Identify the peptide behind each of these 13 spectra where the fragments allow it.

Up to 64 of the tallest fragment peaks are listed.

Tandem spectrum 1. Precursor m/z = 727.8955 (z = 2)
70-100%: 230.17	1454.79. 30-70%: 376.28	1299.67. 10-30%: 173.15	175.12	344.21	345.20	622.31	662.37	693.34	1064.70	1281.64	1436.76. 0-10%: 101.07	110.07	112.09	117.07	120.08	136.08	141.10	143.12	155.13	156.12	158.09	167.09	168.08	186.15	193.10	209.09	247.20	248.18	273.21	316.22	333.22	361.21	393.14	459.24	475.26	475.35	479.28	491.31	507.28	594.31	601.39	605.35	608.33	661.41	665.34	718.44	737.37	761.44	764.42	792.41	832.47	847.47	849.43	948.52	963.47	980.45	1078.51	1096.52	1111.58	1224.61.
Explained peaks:
- 376.28: y(1)
- 475.35: y(2)
- 661.41: y(4)
- 718.44: y(5)
- 847.47: y(6)
- 948.52: y(7)
- 1111.58: y(8)
- 344.21: b(1)
- 507.28: b(2)
- 608.33: b(3)
- 737.37: b(4)
- 980.45: b(7)
- 316.22: a(1)
- 479.28: a(2)
- 1454.79: precursor
- 136.08: Y immonium
- 230.17: cleaved tag
Leading candidate: (+229.16)-NYTEGGEVK(+229.16) - 95%
Source protein: Acriflavin resistance protein A (H16_A3729, Q0K5D6)
Organism: Cupriavidus necator
Neutral mass: 1453.776 Da
Residues whose order the peaks leave open: G6-E7
Probably co-isolated: (+229.16)-DNYAVGNDK(+229.16), charge 2, m/z 727.39; its peaks: b(2) 459.24, y(2) 491.31, y(3) 605.35, b(3) 622.31, y(4) 662.37, b(4) 693.34, y(5) 761.44, b(5) 792.41, y(6) 832.47, b(6) 849.43, b(7) 963.47, b(8) 1078.51

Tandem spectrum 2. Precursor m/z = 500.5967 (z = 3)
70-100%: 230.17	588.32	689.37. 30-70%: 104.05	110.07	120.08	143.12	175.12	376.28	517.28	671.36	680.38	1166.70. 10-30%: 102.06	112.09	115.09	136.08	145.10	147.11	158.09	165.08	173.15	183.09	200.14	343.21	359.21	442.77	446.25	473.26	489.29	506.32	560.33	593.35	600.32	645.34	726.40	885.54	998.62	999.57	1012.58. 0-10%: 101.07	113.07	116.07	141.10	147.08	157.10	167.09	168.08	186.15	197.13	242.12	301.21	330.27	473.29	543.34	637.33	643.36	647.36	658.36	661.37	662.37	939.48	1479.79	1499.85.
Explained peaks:
- 376.28: y(1)
- 359.21: b(1)
- 446.25: b(2)
- 517.28: b(3)
- 588.32: b(4)
- 689.37: b(5)
- 473.29: y(2)-NH3
- 560.33: y(3)-NH3
- 647.36: y(4)-NH3
- 671.36: b(5)-H2O
- 489.29: a(3)
- 661.37: a(5)
- 102.06: E immonium
- 104.05: M immonium
- 230.17: cleaved tag
Leading candidate: (+229.16)-ESAATM(+15.99)SSNK(+229.16) - 99%
Source protein: RNA polymerase-binding transcription factor DksA (dksA1, Q0KF75)
Organism: Cupriavidus necator
Neutral mass: 1498.768 Da
Residues whose order the peaks leave open: M6-N9

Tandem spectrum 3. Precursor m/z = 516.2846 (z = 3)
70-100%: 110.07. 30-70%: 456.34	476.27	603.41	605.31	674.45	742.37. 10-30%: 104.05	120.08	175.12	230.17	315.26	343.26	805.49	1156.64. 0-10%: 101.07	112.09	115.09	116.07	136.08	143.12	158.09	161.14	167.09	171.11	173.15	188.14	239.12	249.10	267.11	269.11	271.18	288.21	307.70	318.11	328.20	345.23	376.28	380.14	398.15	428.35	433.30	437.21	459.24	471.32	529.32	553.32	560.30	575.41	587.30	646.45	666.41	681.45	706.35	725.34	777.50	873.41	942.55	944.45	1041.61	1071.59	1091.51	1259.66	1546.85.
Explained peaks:
- 175.12: y(1)
- 288.21: y(2)
- 345.23: y(3)
- 476.27: y(4)
- 605.31: y(5)
- 742.37: y(6)
- 873.41: y(7)
- 437.21: y(7)++
- 944.45: y(8)
- 1091.51: y(9)
- 343.26: b(1)
- 456.34: b(2)
- 603.41: b(3)
- 674.45: b(4)
- 805.49: b(5)
- 942.55: b(6)
- 1071.59: b(7)
- 1259.66: b(9)
- 158.09: y(1)-NH3
- 271.18: y(2)-NH3
- 328.20: y(3)-NH3
- 459.24: y(4)-NH3
- 587.30: y(5)-H2O
- 725.34: y(6)-NH3
- 315.26: a(1)
- 428.35: a(2)
- 575.41: a(3)
- 646.45: a(4)
- 777.50: a(5)
- 1546.85: precursor
- 143.12: GL-CO internal
- 171.11: GL internal
- 239.12: HE-CO internal
- 249.10: HE-H2O internal
- 267.11: HE internal
- 269.11: MH internal
- 318.11: EMG internal
- 380.14: MHE-H2O internal
- 398.15: MHE internal
- 104.05: M immonium
- 110.07: H immonium
- 112.09: R-NH3 immonium
- 120.08: F immonium
- 230.17: cleaved tag
Leading candidate: (+229.16)-ILFAMHEMGLR - 99%
Source protein: DNA topoisomerase 4 subunit A (parC, Q0K8C4)
Organism: Cupriavidus necator
Neutral mass: 1545.832 Da
Residues whose order the peaks leave open: none

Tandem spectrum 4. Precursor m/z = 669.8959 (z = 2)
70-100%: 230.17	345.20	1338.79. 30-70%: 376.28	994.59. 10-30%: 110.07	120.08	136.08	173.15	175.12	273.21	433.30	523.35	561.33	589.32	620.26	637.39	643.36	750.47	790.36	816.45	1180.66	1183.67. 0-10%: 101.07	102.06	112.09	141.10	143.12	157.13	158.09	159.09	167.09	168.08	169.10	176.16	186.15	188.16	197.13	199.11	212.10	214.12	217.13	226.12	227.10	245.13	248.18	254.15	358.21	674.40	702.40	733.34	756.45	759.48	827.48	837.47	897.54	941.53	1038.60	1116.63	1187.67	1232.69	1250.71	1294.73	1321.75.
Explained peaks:
- 376.28: y(1)
- 523.35: y(2)
- 637.39: y(3)
- 750.47: y(4)
- 897.54: y(5)
- 994.59: y(6)
- 345.20: b(1)
- 589.32: b(3)
- 702.40: b(4)
- 816.45: b(5)
- 561.33: a(3)
- 1338.79: precursor
- 358.21: PFL internal
- 120.08: F immonium
- 230.17: cleaved tag
Leading candidate: (+229.16)-DPFLNFK(+229.16) - 99%
Source protein: Sulfur oxidation protein (SoxZ) (soxZ, Q0K5U5)
Organism: Cupriavidus necator
Neutral mass: 1337.777 Da
Residues whose order the peaks leave open: none

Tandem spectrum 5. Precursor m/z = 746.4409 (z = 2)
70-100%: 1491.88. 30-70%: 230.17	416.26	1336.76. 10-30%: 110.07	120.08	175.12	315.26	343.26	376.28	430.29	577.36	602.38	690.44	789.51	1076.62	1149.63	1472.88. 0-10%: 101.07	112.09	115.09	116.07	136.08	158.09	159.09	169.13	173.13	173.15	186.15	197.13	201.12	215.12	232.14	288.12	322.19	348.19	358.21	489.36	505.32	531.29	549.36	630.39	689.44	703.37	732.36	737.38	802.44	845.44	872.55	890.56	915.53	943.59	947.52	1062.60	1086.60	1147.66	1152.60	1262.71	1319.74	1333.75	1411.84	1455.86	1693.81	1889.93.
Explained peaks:
- 175.12: y(1)
- 232.14: y(2)
- 416.26: y(4)
- 531.29: y(5)
- 703.37: y(7)
- 802.44: y(8)
- 915.53: y(9)
- 1062.60: y(10)
- 1149.63: y(11)
- 343.26: b(1)
- 430.29: b(2)
- 577.36: b(3)
- 690.44: b(4)
- 789.51: b(5)
- 890.56: b(6)
- 1076.62: b(8)
- 1147.66: b(9)
- 158.09: y(1)-NH3
- 215.12: y(2)-NH3
- 872.55: b(6)-H2O
- 943.59: b(7)-H2O
- 315.26: a(1)
- 549.36: a(3)
- 1491.88: precursor
- 288.12: TAD internal
- 348.19: SFL internal
- 112.09: R-NH3 immonium
- 120.08: F immonium
- 230.17: cleaved tag
Leading candidate: (+229.16)-ISFLVTADALGR - 99%
Source protein: Copper resistance protein A, multi-copper oxidase (copA, Q0JZ57)
Organism: Cupriavidus necator
Neutral mass: 1490.867 Da
Residues whose order the peaks leave open: none

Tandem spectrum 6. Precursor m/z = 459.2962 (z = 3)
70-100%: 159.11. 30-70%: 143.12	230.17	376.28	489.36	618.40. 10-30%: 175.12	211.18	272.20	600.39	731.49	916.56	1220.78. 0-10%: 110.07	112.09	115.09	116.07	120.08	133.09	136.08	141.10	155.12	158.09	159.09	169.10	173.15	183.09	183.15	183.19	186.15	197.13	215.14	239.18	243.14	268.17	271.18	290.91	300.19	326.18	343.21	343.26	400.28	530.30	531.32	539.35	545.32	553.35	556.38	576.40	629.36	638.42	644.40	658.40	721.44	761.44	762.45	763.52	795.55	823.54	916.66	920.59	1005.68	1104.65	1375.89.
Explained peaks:
- 175.12: y(1)
- 343.21: y(3)
- 553.35: y(5)
- 721.44: y(7)
- 400.28: b(2)
- 556.38: b(3)
- 823.54: b(6)
- 920.59: b(7)
- 158.09: y(1)-NH3
- 326.18: y(3)-NH3
- 539.35: b(3)-NH3
- 638.42: b(4)-NH3
- 795.55: a(6)
- 1375.89: precursor
- 112.09: R-NH3 immonium
- 230.17: cleaved tag
Leading candidate: (+229.16)-GIRVPAPIPAR - 90%
Source protein: Homoserine kinase (thrB, Q0K848)
Organism: Cupriavidus necator
Neutral mass: 1374.867 Da
Residues whose order the peaks leave open: G1-I2, P5-A6, P9-A10

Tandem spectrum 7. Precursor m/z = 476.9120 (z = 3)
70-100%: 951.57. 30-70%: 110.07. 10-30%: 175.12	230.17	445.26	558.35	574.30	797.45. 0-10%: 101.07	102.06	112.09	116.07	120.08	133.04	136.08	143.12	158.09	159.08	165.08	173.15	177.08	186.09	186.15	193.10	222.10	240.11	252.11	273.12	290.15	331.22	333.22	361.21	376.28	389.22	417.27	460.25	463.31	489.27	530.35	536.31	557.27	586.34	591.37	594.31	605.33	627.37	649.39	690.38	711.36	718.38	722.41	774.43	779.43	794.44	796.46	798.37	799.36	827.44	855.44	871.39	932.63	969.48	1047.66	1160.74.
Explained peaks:
- 175.12: y(1)
- 290.15: y(2)
- 389.22: y(3)
- 460.25: y(4)
- 574.30: y(5)
- 711.36: y(6)
- 871.39: y(7)
- 331.22: b(1)
- 445.26: b(2)
- 558.35: b(3)
- 718.38: b(4)
- 855.44: b(5)
- 969.48: b(6)
- 158.09: y(1)-NH3
- 273.12: y(2)-NH3
- 557.27: y(5)-NH3
- 417.27: a(2)
- 530.35: a(3)
- 690.38: a(4)
- 827.44: a(5)
- 110.07: H immonium
- 112.09: R-NH3 immonium
- 133.04: C(cam) immonium
- 230.17: cleaved tag
Leading candidate: (+229.16)-TNLC(+57.02)HNAVDR - 99%
Neutral mass: 1427.714 Da
Residues whose order the peaks leave open: none

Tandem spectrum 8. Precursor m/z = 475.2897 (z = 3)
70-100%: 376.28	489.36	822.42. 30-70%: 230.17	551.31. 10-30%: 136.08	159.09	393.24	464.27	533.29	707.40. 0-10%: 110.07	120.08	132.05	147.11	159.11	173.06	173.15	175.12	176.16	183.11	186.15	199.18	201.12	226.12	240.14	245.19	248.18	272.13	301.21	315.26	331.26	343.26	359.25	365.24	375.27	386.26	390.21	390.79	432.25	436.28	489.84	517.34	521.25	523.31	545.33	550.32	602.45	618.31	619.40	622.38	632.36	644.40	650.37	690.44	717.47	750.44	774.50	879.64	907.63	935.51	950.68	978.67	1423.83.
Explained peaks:
- 376.28: y(1)
- 489.36: y(2)
- 245.19: y(2)++
- 602.45: y(3)
- 717.47: y(4)
- 774.50: y(5)
- 393.24: b(1)
- 464.27: b(2)
- 551.31: b(3)
- 650.37: b(4)
- 707.40: b(5)
- 822.42: b(6)
- 935.51: b(7)
- 359.25: y(1)-NH3
- 533.29: b(3)-H2O
- 632.36: b(4)-H2O
- 365.24: a(1)
- 436.28: a(2)
- 523.31: a(3)
- 622.38: a(4)
- 173.06: GD internal
- 272.13: VGD internal
- 136.08: Y immonium
- 230.17: cleaved tag
Leading candidate: (+229.16)-YASVGDIIK(+229.16) - 99%
Source protein: Large ribosomal subunit protein uL14 (rplN, Q0K629)
Organism: Cupriavidus necator
Neutral mass: 1422.847 Da
Residues whose order the peaks leave open: none

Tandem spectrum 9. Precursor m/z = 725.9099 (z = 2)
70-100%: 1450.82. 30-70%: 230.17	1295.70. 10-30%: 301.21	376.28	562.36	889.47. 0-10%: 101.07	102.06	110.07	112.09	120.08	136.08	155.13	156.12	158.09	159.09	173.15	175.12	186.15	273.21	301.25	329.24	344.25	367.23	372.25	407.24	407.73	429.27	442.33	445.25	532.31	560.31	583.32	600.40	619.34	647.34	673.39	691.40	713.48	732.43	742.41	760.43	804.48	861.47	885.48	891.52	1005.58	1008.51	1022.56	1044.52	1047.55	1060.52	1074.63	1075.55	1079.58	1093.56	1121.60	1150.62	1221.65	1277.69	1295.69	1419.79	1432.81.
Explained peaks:
- 376.28: y(1)
- 562.36: y(2)
- 691.40: y(3)
- 804.48: y(4)
- 891.52: y(5)
- 1022.56: y(6)
- 1079.58: y(7)
- 1150.62: y(8)
- 301.21: b(1)
- 372.25: b(2)
- 429.27: b(3)
- 560.31: b(4)
- 647.34: b(5)
- 760.43: b(6)
- 889.47: b(7)
- 1075.55: b(8)
- 673.39: y(3)-H2O
- 742.41: b(6)-H2O
- 273.21: a(1)
- 344.25: a(2)
- 532.31: a(4)
- 619.34: a(5)
- 732.43: a(6)
- 861.47: a(7)
- 1047.55: a(8)
- 1450.82: precursor
- 102.06: E immonium
- 159.09: W immonium
- 230.17: cleaved tag
Leading candidate: (+229.16)-AAGMSLEWK(+229.16) - 99%
Source protein: GDP-mannose 4,6-dehydratase (gmd, Q0K7P5)
Organism: Cupriavidus necator
Neutral mass: 1449.805 Da
Residues whose order the peaks leave open: none

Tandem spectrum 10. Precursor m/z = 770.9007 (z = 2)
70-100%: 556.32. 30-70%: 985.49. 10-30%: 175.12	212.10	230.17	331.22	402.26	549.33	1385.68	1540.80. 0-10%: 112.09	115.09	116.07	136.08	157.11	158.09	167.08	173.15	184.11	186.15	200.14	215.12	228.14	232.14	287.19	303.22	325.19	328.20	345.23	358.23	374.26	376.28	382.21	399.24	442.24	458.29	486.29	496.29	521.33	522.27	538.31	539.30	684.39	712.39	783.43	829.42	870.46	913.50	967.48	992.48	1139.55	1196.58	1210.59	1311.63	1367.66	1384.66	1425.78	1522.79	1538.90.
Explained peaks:
- 175.12: y(1)
- 232.14: y(2)
- 345.23: y(3)
- 556.32: y(5)
- 829.42: y(8)
- 992.48: y(9)
- 1139.55: y(10)
- 1210.59: y(11)
- 331.22: b(1)
- 402.26: b(2)
- 549.33: b(3)
- 712.39: b(4)
- 783.43: b(5)
- 870.46: b(6)
- 985.49: b(7)
- 1196.58: b(9)
- 157.11: y(1)-H2O
- 158.09: y(1)-NH3
- 215.12: y(2)-NH3
- 328.20: y(3)-NH3
- 442.24: y(4)-NH3
- 539.30: y(5)-NH3
- 967.48: b(7)-H2O
- 303.22: a(1)
- 374.26: a(2)
- 521.33: a(3)
- 684.39: a(4)
- 1540.80: precursor
- 184.11: PN-CO internal
- 200.14: NL-CO internal
- 212.10: PN internal
- 228.14: NL internal
- 325.19: PNL internal
- 382.21: PNLG internal
- 112.09: R-NH3 immonium
- 136.08: Y immonium
- 230.17: cleaved tag
Leading candidate: (+229.16)-TAFYASDPNLGR - 99%
Source protein: Arginine biosynthesis bifunctional protein ArgJ (argJ, Q0K6N4)
Organism: Cupriavidus necator
Neutral mass: 1539.787 Da
Residues whose order the peaks leave open: P8-N9

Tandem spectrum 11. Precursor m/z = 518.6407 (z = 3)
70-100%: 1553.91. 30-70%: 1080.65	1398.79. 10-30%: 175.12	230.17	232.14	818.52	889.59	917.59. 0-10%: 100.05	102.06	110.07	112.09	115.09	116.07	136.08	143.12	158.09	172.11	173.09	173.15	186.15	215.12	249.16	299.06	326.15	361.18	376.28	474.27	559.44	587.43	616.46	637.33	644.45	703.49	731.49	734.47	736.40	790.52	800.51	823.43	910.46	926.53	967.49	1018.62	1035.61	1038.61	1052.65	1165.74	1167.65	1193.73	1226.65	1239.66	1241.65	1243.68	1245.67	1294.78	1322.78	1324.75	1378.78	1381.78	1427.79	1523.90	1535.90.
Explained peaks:
- 175.12: y(1)
- 232.14: y(2)
- 361.18: y(3)
- 474.27: y(4)
- 637.33: y(5)
- 736.40: y(6)
- 823.43: y(7)
- 910.46: y(8)
- 967.49: y(9)
- 587.43: b(1)
- 644.45: b(2)
- 731.49: b(3)
- 818.52: b(4)
- 917.59: b(5)
- 1080.65: b(6)
- 1193.73: b(7)
- 1322.78: b(8)
- 158.09: y(1)-NH3
- 215.12: y(2)-NH3
- 800.51: b(4)-H2O
- 559.44: a(1)
- 616.46: a(2)
- 703.49: a(3)
- 790.52: a(4)
- 889.59: a(5)
- 1052.65: a(6)
- 1165.74: a(7)
- 1294.78: a(8)
- 1553.91: precursor
- 102.06: E immonium
- 112.09: R-NH3 immonium
- 136.08: Y immonium
- 230.17: cleaved tag
Leading candidate: (+229.16)-K(+229.16)GSSVYIEGR - 99%
Source protein: Single-stranded DNA-binding protein (ssb, P59927)
Organism: Cupriavidus necator
Neutral mass: 1552.900 Da
Residues whose order the peaks leave open: none

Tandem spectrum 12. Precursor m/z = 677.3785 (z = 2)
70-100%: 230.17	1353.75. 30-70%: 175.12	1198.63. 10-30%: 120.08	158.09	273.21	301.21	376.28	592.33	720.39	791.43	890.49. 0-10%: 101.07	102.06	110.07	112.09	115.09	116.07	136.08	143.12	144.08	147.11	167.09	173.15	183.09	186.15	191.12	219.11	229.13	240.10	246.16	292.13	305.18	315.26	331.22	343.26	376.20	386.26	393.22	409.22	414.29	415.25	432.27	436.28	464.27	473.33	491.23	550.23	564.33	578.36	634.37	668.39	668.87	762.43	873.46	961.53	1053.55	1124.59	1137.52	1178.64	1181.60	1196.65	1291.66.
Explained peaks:
- 175.12: y(1)
- 246.16: y(2)
- 393.22: y(3)
- 634.37: y(6)
- 762.43: y(7)
- 1053.55: y(9)
- 301.21: b(1)
- 464.27: b(2)
- 592.33: b(3)
- 720.39: b(4)
- 791.43: b(5)
- 890.49: b(6)
- 961.53: b(7)
- 158.09: y(1)-NH3
- 229.13: y(2)-NH3
- 376.20: y(3)-NH3
- 873.46: b(6)-NH3
- 273.21: a(1)
- 436.28: a(2)
- 564.33: a(3)
- 668.87: precursor-NH3++
- 1353.75: precursor
- 491.23: YQQA internal
- 101.07: Q immonium
- 112.09: R-NH3 immonium
- 120.08: F immonium
- 136.08: Y immonium
- 230.17: cleaved tag
Leading candidate: (+229.16)-AYQQAVAFAR - 99%
Neutral mass: 1352.742 Da
Residues whose order the peaks leave open: none

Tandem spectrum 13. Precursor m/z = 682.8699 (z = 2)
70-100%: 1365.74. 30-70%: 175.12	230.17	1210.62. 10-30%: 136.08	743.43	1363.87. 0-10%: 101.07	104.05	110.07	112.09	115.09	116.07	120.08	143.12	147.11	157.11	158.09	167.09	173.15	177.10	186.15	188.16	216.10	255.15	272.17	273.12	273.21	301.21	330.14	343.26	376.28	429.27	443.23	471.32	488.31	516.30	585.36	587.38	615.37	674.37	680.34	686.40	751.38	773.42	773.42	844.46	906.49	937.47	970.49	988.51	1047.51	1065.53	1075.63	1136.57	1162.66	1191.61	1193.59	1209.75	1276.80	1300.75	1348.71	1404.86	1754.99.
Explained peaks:
- 175.12: y(1)
- 272.17: y(2)
- 157.11: y(1)-H2O
- 158.09: y(1)-NH3
- 255.15: y(2)-NH3
- 674.37: precursor-NH3++
- 112.09: R-NH3 immonium
- 120.08: F immonium
- 230.17: cleaved tag
Leading candidate: (+229.16)-TALTEFSNPR - 50%
Neutral mass: 1363.725 Da

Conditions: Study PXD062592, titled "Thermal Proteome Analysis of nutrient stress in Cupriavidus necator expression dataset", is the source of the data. The sample was prepared from Cupriavidus necator H16. Digested with trypsin. Instrument = Q Exactive. Fragment m/z values are singly charged equivalents where a charge could be assigned, and as recorded otherwise.